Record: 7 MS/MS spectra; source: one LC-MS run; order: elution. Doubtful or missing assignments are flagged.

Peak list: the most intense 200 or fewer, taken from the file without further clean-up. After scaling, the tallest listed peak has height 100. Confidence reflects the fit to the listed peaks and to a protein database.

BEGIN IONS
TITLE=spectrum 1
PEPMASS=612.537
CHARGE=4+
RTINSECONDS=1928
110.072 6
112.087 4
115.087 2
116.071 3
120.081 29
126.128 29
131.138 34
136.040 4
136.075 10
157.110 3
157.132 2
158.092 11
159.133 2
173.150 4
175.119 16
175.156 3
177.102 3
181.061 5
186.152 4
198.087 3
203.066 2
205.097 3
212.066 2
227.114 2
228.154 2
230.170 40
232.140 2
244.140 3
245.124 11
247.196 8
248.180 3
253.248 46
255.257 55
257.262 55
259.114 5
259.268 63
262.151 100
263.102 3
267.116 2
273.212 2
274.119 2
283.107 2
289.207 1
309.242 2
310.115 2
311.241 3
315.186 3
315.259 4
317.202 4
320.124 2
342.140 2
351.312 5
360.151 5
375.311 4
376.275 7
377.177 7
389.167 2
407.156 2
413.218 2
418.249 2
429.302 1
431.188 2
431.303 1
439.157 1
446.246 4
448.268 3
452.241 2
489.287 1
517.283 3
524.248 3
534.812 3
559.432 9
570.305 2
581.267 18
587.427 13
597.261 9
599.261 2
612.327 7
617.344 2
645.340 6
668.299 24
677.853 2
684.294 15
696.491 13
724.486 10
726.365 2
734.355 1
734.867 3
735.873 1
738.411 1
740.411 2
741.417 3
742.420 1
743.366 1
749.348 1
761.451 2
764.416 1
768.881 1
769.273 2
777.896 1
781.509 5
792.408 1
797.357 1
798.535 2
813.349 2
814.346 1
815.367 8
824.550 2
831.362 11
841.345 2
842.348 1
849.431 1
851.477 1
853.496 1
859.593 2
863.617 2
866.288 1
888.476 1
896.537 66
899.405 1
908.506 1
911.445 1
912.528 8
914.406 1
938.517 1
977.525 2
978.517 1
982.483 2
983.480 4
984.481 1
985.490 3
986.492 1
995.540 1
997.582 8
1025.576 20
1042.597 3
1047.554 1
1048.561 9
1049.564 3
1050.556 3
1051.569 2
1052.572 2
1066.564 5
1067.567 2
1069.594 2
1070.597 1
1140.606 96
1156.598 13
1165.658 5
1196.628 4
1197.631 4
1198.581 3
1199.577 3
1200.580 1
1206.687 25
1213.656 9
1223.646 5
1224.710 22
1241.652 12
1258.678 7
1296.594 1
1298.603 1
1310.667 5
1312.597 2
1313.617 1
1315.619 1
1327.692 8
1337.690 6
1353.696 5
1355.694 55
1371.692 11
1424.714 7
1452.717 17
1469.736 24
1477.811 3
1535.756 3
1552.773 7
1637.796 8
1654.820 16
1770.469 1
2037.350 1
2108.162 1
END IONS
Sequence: no peptide assigned

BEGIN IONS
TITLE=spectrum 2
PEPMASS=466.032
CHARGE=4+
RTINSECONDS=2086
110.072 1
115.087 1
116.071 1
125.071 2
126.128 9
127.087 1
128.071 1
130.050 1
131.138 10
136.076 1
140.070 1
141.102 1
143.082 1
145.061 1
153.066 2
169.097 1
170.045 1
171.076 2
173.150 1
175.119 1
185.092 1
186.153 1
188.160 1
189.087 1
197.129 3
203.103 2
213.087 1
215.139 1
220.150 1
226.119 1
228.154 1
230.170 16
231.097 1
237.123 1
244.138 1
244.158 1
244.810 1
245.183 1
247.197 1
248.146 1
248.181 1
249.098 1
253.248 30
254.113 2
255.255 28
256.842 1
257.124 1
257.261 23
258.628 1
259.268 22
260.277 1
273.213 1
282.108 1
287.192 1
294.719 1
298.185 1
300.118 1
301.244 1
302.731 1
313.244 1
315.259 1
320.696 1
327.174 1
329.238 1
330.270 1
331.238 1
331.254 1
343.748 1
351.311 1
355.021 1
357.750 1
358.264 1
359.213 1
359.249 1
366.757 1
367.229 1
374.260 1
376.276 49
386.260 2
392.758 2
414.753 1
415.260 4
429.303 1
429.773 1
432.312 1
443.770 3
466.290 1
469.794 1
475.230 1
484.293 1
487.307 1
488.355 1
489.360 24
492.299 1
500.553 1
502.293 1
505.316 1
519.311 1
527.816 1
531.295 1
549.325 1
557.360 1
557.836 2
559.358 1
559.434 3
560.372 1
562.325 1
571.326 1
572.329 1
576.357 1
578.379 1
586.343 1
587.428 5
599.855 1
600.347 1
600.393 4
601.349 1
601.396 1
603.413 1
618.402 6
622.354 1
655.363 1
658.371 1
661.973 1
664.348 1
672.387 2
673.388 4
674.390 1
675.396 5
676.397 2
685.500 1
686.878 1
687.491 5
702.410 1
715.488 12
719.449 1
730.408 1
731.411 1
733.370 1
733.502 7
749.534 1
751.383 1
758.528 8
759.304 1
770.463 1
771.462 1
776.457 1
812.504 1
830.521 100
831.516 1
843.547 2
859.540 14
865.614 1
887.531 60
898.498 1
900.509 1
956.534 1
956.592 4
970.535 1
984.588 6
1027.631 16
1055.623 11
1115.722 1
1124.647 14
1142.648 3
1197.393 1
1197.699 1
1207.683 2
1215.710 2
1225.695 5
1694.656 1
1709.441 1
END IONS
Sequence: (tmt)-K(tmt)QN(deam)GPASTEIK(tmt)
Confidence: confident, 98%
Fragment ions: tag reporter (126.128), tag reporter (131.138), int PA-CO (141.102), int PA (169.097), int ST-H2O (171.076), int ST (189.087), int TE-CO (203.103), int TE-H2O (213.087), int GPA (226.119), cleaved tag (230.170), int TE (231.097), y2^2 (245.183), y1-H2O (358.264), y1-NH3 (359.249), y1 (376.276), y2 (489.360), b6-H2O^2 (519.311), a1 (559.434), b1 (587.428), y3-H2O (600.393), y3-H2O+i (601.396), y3 (618.402), b8^2 (622.354), b9^2 (686.878), a2 (687.491), b2 (715.488), y4 (719.449), b3-H2O (812.504), b3 (830.521), a4 (859.540), b4 (887.531), a5 (956.592), b5 (984.588), a6 (1027.631), b6 (1055.623), b7-H2O (1124.647), b7 (1142.648), b8-H2O (1225.695)

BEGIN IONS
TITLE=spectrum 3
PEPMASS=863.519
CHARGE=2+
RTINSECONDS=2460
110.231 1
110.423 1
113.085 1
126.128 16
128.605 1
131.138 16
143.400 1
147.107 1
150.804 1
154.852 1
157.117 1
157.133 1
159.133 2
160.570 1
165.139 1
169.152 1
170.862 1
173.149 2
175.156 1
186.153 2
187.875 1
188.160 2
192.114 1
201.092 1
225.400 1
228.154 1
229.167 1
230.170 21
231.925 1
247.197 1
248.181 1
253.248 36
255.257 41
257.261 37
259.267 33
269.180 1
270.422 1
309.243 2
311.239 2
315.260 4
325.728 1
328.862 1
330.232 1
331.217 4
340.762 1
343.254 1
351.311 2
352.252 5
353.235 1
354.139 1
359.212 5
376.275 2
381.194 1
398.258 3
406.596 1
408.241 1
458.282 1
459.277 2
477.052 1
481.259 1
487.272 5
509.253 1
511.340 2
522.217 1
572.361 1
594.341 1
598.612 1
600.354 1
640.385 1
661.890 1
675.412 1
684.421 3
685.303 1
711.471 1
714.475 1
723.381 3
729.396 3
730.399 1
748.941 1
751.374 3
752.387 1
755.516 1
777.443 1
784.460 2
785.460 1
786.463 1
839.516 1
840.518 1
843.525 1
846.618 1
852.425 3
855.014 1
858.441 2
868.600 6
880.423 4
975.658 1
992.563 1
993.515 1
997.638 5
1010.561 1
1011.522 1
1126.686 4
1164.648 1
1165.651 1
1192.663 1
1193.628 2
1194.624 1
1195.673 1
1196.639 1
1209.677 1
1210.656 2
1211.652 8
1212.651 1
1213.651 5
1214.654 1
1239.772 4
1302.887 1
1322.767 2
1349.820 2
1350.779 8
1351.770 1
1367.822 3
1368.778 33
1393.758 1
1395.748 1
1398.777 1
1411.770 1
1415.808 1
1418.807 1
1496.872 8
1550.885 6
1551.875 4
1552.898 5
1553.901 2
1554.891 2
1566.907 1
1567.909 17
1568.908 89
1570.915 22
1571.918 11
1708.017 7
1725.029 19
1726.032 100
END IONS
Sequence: (tmt)-EQIEELK(tmt)K(tmt) with a sodium ion in place of a proton (+21.982 Da) (unlocalised)
Confidence: possible, 40%
Competing matches: none of these (possible, 60%)
Fragment ions: tag reporter (126.128), tag reporter (131.138), cleaved tag (230.170), a1 (331.217), b1 (359.212), y1 (376.275), a2 (459.277), b2 (487.272), a3 (572.361), b3 (600.354), y7-H2O^2 (675.412), y7^2 (684.421), b4 (729.396), b4+i (730.399), y3 (846.618), a5 (852.425), precursor-NH3^2 (855.014), b5 (880.423), b6 (993.515), y4 (997.638), y5 (1126.686), y6 (1239.772), a7 (1322.767), y7-H2O (1349.820), b7 (1350.779), y7 (1367.822), precursor (1726.032)

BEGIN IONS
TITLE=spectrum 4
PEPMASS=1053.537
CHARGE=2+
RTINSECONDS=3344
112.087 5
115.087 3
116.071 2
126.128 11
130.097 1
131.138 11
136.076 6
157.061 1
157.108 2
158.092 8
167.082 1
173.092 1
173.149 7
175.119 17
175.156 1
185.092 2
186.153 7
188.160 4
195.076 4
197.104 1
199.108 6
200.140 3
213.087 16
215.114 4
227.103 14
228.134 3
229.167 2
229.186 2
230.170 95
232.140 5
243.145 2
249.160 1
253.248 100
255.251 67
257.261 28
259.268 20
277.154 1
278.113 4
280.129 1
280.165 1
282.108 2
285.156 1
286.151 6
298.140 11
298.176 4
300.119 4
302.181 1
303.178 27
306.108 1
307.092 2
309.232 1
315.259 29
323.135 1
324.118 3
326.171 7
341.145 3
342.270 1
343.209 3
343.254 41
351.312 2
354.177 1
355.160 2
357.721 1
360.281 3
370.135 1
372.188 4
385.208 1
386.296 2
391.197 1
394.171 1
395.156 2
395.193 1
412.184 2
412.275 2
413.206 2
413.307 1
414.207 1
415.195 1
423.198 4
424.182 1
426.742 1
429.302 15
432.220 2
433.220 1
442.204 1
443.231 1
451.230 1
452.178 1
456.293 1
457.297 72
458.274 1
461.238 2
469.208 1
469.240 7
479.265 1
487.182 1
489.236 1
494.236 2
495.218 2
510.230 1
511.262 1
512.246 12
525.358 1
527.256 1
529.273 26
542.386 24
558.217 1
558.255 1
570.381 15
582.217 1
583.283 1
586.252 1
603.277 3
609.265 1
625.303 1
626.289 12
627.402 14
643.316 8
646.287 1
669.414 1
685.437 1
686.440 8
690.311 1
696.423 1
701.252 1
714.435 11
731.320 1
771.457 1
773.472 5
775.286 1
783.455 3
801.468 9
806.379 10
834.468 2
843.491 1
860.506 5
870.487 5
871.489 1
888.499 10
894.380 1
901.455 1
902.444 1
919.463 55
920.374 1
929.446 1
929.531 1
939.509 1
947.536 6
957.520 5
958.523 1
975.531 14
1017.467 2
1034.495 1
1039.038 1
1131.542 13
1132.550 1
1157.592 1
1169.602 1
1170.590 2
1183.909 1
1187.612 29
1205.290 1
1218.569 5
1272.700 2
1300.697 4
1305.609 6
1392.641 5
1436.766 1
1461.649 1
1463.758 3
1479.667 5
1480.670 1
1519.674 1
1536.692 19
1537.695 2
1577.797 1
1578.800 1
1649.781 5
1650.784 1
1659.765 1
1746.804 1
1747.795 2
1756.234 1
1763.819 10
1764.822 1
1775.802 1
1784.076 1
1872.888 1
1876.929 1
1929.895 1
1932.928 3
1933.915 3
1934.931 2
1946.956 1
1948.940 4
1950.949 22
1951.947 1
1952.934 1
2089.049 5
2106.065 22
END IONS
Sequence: (tmt)-LNIGSSSSPDIYNPEAGR
Confidence: likely, 75%
Competing matches: none of these (unlikely, 25%)
Fragment ions: immonium R-NH3 (112.087), tag reporter (126.128), tag reporter (131.138), immonium Y (136.076), y1-H2O (157.108), y1-NH3 (158.092), int SP-H2O (167.082), y1 (175.119), int SP (185.092), int PE-CO (199.108), int NI-CO (200.140), int PD (213.087), y2-NH3 (215.114), int PE (227.103), int NI (228.134), cleaved tag (230.170), y2 (232.140), int IY-CO (249.160), int IY (277.154), int YN (278.113), int PEA-H2O (280.129), int SPD-H2O (282.108), int NIG (285.156), y3-NH3 (286.151), int PEA (298.140), int SPD (300.119), y3 (303.178), a1 (315.259), int NPE-H2O (323.135), int PDI (326.171), int NPE (341.145), b1 (343.254), int PEAG (355.160), int NIGS (372.188), int IYN (391.197), int NPEA (412.184), int SPDI (413.206), y4-H2O (414.207), y4-NH3 (415.195), a2 (429.302), y4 (432.220), y4+i (433.220), b2 (457.297), int PDIY (489.236), y5-H2O (511.262), y5-NH3 (512.246), y5 (529.273), a3 (542.386), b3 (570.381), int PDIYN (603.277), y6-H2O (625.303), y6-NH3 (626.289), b4 (627.402), y6 (643.316), a5 (686.440), b5-H2O (696.423), b5 (714.435), a6 (773.472), b6-H2O (783.455), b6 (801.468), y7 (806.379), a7 (860.506), b7-H2O (870.487), b7-H2O+i (871.489), b7 (888.499), y8-H2O (901.455), y8-NH3 (902.444), y8 (919.463), a8 (947.536), b8-H2O (957.520), b8-H2O+i (958.523), b8 (975.531), y9-NH3 (1017.467), y9 (1034.495), y10 (1131.542), y10+i (1132.550), b10-H2O (1169.602), b10-NH3 (1170.590), b10 (1187.612), y11 (1218.569), a11 (1272.700), b11 (1300.697), y12 (1305.609), y13 (1392.641), y14-H2O (1461.649), b12 (1463.758), y14 (1479.667), y14+i (1480.670), y15-NH3 (1519.674), y15 (1536.692), y15+i (1537.695), b13 (1577.797), b13+i (1578.800), y16 (1649.781), y16+i (1650.784), y17-NH3 (1746.804), y17-NH3+i (1747.795), y17 (1763.819), y17+i (1764.822), precursor (2106.065)

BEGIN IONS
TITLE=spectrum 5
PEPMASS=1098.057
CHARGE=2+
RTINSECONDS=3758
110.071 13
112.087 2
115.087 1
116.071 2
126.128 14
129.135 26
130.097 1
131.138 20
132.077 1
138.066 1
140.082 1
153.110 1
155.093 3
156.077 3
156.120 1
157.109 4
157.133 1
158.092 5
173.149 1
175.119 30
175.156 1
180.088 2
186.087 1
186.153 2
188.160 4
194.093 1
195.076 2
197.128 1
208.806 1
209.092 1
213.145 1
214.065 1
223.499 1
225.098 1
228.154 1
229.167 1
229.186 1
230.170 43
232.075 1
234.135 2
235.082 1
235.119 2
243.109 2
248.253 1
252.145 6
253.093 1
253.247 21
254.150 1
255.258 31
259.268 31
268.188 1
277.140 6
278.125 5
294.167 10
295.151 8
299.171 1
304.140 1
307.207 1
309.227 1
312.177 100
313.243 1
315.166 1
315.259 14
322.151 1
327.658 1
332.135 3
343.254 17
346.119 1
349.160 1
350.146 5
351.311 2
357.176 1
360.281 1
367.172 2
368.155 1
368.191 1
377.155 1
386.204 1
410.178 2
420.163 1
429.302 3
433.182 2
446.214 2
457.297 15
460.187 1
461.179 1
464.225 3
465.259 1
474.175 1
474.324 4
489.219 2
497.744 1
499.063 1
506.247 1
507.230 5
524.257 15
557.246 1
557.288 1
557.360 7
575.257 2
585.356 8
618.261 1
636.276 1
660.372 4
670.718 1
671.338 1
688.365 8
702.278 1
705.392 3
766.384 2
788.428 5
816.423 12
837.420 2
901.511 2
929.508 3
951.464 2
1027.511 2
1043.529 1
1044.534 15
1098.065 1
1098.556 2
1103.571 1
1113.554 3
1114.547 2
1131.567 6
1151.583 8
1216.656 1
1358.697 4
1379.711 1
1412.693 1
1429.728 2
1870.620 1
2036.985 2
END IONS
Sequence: [+229.1629]-LNQCQLDSINALEPDHR
Confidence: probable, 90%
Fragment ions: immonium H (110.071), immonium R-NH3 (112.087), tag reporter (126.128), tag reporter (129.135), tag reporter (131.138), y1-H2O (157.109), y1-NH3 (158.092), y1 (175.119), int NA (186.087), int DH-CO (225.098), cleaved tag (230.170), int QC (232.075), int NQ (243.109), int DH (253.093), y2-H2O (294.167), y2-NH3 (295.151), int INA (299.171), y2 (312.177), int SIN (315.166), a1 (315.259), b1 (343.254), int NQC (346.119), int PDH (350.146), int QLD (357.176), int SINA (386.204), y3-NH3 (410.178), a2 (429.302), b2 (457.297), int CQLD (460.187), int NQCQ (474.175), y4-H2O (506.247), y4-NH3 (507.230), y4 (524.257), a3 (557.360), b3 (585.356), y5-NH3 (636.276), a4 (660.372), b4-NH3 (671.338), b4 (688.365), y6 (766.384), a5 (788.428), b5 (816.423), y7 (837.420), a6 (901.511), b6 (929.508), y8 (951.464), b7-NH3 (1027.511), b7 (1044.534), a8 (1103.571), b8-H2O (1113.554), b8 (1131.567), y10 (1151.583), b10 (1358.697), b11-NH3 (1412.693), b11 (1429.728)

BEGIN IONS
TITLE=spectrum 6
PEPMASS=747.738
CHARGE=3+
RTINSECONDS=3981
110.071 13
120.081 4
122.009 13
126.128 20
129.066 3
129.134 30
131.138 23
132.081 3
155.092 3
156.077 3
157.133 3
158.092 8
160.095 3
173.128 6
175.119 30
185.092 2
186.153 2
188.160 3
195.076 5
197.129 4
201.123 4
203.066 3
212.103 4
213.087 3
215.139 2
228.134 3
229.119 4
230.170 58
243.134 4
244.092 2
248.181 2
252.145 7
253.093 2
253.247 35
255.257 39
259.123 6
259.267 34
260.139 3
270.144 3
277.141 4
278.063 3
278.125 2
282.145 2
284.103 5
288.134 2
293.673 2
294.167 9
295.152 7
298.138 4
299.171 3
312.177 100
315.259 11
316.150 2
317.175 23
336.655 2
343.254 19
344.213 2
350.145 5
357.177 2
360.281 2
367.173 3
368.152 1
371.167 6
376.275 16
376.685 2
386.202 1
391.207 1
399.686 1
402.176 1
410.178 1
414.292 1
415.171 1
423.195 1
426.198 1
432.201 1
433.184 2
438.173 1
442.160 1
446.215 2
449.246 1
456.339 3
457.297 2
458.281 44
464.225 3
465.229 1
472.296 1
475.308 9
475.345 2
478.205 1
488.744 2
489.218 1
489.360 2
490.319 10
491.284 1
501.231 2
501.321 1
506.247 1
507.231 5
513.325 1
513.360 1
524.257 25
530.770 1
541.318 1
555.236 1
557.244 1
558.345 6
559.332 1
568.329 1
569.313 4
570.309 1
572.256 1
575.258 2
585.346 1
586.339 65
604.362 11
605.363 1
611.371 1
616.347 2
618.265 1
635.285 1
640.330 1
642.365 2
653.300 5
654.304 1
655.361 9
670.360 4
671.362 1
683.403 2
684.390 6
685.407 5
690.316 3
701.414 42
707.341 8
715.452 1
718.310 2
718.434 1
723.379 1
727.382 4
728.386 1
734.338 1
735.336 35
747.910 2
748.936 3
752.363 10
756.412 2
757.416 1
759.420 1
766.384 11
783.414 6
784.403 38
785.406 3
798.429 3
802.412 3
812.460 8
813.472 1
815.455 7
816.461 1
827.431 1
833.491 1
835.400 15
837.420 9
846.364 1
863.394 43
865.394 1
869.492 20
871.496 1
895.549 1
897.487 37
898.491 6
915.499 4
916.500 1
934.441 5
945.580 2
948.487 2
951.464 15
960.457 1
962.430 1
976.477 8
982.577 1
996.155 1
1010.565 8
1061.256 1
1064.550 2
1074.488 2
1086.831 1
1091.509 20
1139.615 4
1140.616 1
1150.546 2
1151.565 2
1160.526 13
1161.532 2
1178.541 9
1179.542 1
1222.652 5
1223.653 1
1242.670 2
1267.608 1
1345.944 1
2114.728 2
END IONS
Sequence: no reliable match

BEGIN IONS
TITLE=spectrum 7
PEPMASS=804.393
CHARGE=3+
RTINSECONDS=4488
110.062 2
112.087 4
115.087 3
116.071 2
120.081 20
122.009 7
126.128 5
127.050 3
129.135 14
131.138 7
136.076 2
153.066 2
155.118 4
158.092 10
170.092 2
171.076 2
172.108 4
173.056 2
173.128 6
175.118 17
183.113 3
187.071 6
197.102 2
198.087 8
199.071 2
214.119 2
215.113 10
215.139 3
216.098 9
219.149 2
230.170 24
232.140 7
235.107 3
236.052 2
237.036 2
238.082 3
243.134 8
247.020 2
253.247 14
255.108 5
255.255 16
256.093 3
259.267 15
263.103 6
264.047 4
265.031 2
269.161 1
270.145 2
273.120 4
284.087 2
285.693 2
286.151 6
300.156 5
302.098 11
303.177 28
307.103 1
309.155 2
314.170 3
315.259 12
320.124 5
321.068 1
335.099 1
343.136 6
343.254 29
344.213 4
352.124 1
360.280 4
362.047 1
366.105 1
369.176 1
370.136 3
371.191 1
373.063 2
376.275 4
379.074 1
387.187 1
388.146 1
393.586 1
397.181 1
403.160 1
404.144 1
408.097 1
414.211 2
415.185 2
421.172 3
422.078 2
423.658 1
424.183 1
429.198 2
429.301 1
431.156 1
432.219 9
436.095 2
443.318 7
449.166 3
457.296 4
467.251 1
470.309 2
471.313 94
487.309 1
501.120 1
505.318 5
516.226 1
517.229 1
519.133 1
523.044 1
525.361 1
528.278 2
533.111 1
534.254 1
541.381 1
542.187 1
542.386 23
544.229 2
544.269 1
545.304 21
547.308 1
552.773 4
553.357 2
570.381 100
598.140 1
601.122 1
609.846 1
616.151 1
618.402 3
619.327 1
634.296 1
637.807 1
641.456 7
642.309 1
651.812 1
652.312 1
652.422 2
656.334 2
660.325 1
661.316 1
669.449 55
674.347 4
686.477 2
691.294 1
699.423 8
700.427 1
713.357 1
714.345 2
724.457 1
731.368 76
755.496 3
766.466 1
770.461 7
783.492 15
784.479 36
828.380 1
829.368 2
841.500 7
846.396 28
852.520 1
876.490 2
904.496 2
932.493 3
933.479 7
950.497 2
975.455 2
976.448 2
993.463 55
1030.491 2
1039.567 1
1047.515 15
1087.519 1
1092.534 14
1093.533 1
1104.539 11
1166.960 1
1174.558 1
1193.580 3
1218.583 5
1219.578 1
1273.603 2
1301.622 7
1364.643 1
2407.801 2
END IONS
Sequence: [+229.1629]-LQVVNC[+45.9877]N[+0.9840]GNTVFDGELEAGR
Confidence: possible, 60%
Competing matches: [+229.1629]-LQVVN[+0.9840]C[+45.9877]NGNTVFDGELEAGR (unlikely, 25%)
Fragment ions, assuming the first: immonium R-NH3 (112.087), immonium F (120.081), tag reporter (126.128), tag reporter (129.135), tag reporter (131.138), y1-NH3 (158.092), int N[+0.9840]G (173.056), y1 (175.118), int GE (187.071), int NT-H2O (198.087), int VN (214.119), y2-NH3 (215.113), int EL-CO (215.139), int NT (216.098), cleaved tag (230.170), y2 (232.140), int FD-CO (235.107), int NC[+45.9877]-CO (236.052), int C[+45.9877]N[+0.9840]-CO (237.036), int EL (243.134), int GNT-H2O (255.108), int FD (263.103), int NC[+45.9877] (264.047), int C[+45.9877]N[+0.9840] (265.031), int GNT (273.120), int DGE-H2O (284.087), y3-NH3 (286.151), int GEL (300.156), int DGE (302.098), y3 (303.177), int LEA (314.170), a1 (315.259), int FDG (320.124), b1 (343.254), int LEAG (371.191), int NC[+45.9877]N[+0.9840] (379.074), int N[+0.9840]GNT (388.146), y4-H2O (414.211), y8-NH3^2 (415.185), int GELE (429.198), y4 (432.219), int NC[+45.9877]N[+0.9840]G (436.095), a2 (443.318), int FDGE (449.166), b2 (471.313), y5-NH3 (528.278), a3 (542.386), y5 (545.304), b3-NH3 (553.357), b3 (570.381), a4 (641.456), b4-NH3 (652.422), y6-H2O (656.334), b4 (669.449), y6 (674.347), y7-H2O (713.357), y7-NH3 (714.345), y7 (731.368), a5 (755.496), b5-NH3 (766.466), b5 (783.492), y8-H2O (828.380), y8-NH3 (829.368), y8 (846.396), a6 (904.496), b6 (932.493), y9-H2O (975.455), y9 (993.463), b7-NH3 (1030.491), b7 (1047.515), b8-NH3 (1087.519), y10 (1092.534), y10+i (1093.533), b8 (1104.539), y11 (1193.580), b9 (1218.583), b9+i (1219.578), b10-H2O (1301.622), y13 (1364.643)

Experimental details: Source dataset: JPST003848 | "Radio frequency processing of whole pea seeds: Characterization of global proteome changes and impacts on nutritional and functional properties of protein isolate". The sample was obtained from Lathyrus oleraceus subsp. oleraceus. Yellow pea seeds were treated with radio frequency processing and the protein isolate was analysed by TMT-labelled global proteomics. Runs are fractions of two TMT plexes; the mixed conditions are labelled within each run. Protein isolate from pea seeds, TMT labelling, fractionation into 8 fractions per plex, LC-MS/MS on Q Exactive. Digested with trypsin. Acquisition was done on Q Exactive.